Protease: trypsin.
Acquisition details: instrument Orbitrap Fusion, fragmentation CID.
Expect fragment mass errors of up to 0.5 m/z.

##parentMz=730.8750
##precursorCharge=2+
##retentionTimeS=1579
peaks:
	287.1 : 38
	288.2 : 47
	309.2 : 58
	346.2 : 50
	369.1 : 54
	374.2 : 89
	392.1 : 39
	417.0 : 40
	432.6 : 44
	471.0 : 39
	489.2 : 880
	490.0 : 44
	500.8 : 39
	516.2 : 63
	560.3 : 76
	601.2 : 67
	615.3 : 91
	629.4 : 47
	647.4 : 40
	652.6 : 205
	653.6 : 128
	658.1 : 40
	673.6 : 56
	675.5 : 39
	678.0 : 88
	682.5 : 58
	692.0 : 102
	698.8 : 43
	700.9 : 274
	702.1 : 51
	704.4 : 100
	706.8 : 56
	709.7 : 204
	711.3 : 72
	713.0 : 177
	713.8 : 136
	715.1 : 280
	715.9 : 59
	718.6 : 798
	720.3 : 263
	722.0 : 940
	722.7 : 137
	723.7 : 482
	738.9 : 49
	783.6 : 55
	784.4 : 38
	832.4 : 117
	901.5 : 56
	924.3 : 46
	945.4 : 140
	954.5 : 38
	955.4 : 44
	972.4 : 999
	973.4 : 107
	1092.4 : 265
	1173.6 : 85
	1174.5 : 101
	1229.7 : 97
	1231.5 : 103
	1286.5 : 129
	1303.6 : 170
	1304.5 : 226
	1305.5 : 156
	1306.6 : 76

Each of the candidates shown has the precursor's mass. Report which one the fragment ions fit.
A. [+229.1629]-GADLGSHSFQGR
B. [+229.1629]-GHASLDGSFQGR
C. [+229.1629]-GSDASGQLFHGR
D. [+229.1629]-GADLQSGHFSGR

[+229.1629]-GSDASGQLFHGR, labeled C. b and y ions matched: 6 for A, 6 for B, 18 for C and 6 for D.

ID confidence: 0.99
Labelled peaks: y9 at 972.4 | precursor-18^2+ at 722.0 | b3 at 489.2 | b9 at 1092.4 | b8 at 945.4 | b11 at 1286.5 | b7 at 832.4 | y9 isotope at 973.4 | y11 at 1174.5 | b6 at 704.4 | b10^2+ at 615.3 | b2 at 374.2 | b4 at 560.3 | y4 at 516.2 | y8 at 901.5 | y3 at 369.1 | a2 at 346.2 | y9-17 at 955.4 | b3 isotope at 490.0 | b5 at 647.4 | y9-18 at 954.5 | b1 at 287.1